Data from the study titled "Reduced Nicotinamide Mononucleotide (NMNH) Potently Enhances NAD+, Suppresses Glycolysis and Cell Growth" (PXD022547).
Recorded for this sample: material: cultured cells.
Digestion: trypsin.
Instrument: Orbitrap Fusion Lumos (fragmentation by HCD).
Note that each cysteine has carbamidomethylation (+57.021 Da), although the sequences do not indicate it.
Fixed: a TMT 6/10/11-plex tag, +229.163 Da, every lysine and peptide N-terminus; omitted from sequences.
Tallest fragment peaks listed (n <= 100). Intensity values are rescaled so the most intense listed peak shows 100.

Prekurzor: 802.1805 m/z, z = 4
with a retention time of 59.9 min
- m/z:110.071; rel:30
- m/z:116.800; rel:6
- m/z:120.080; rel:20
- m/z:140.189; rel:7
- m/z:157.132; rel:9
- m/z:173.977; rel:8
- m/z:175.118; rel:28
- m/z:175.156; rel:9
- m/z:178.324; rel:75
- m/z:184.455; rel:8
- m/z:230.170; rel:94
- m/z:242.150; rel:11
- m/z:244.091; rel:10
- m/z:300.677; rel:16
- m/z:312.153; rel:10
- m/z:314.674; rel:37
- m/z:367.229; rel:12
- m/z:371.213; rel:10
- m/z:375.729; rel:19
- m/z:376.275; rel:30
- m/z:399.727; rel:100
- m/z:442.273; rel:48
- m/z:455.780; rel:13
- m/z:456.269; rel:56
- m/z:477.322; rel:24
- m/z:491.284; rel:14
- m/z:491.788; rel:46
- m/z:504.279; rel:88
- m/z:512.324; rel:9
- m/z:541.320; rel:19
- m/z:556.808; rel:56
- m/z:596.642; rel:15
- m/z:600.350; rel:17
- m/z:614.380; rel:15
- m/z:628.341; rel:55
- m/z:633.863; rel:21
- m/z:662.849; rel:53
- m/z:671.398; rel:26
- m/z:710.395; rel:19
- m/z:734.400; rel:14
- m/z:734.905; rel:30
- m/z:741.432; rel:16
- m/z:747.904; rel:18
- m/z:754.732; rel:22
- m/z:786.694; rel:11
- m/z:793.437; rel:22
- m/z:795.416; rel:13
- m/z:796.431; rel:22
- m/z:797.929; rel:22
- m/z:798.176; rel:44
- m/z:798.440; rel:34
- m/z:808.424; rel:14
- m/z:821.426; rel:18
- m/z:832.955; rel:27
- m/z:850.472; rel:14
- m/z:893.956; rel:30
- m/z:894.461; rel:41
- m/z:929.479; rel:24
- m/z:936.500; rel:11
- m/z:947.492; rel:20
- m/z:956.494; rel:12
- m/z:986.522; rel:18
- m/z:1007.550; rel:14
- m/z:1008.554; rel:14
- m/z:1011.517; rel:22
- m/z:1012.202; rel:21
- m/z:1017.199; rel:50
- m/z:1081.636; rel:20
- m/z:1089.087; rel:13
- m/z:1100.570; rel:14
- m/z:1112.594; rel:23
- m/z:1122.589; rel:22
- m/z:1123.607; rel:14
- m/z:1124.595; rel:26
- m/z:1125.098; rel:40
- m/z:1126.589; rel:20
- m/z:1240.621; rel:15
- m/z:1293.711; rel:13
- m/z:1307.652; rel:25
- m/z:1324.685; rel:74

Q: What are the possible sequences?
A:
* HGKELGGESNFGDALLDAGESMKR (0.99)

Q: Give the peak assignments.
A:
230.17	cleaved tag
504.28	y7++
798.18	prec-NH3++++ M+1
894.46	b13++ M+1
110.07	immonium H
893.96	b13++
175.12	y1
929.48	b14++
796.43	y13++
1122.59	y8
797.93	prec-NH3++++
633.86	b8++
120.08	immonium F
1126.59	b18-H2O++
710.40	y11++
375.73	y4++
734.40	b10++
1008.55	y7 M+1
1007.55	y7
455.78	b4++
367.23	b1
936.50	y6
244.09	int GGE
512.32	b5++
Likely interfering peptide: GFGHIGIAVPDVYSACKR, charge 3, m/z 802.44; its peaks: b3 491.28, b4 628.34, y5 850.47, b9 1081.64, b11 1293.71, y9 1324.69